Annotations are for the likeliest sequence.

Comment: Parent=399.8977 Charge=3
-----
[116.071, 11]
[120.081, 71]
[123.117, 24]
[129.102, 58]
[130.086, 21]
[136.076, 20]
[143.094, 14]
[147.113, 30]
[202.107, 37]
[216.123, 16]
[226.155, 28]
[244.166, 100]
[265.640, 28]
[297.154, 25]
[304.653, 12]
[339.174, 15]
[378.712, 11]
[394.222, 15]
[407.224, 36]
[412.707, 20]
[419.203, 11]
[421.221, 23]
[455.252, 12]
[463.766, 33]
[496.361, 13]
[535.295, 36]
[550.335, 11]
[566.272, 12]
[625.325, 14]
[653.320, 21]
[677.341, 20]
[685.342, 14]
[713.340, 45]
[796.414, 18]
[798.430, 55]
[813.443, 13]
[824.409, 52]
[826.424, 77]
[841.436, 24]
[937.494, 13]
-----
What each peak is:
147.113  y1
244.166  y2
535.295  y8(2+)
841.436  b6
421.221  b6(2+)
129.102  y1-H2O
130.086  y1-NH3
226.155  y2-H2O
265.640  b4-NH3(2+)
677.341  b5-NH3
339.174  b5-NH3(2+)
824.409  b6-NH3
412.707  b6-NH3(2+)
937.494  b7-NH3
813.443  a6
394.222  parent-NH3(3+)
419.203  FRD internal
566.272  FRDF internal
120.081  Imm-F
Best candidate: KFRDFFLPK
Match confidence: 0.99
Close rivals: none
Mods: none
Calculated monoisotopic mass: 1196.6706 Da
Intensity explained: 53%
Backbone bonds with an ion: 4 of 8
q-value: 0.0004

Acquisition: Organism(s): Homo sapiens. Was there a digestion step? No, the peptides were measured without protease treatment. The mass spectrometer used was Orbitrap Fusion Lumos, with HCD as the fragmentation method.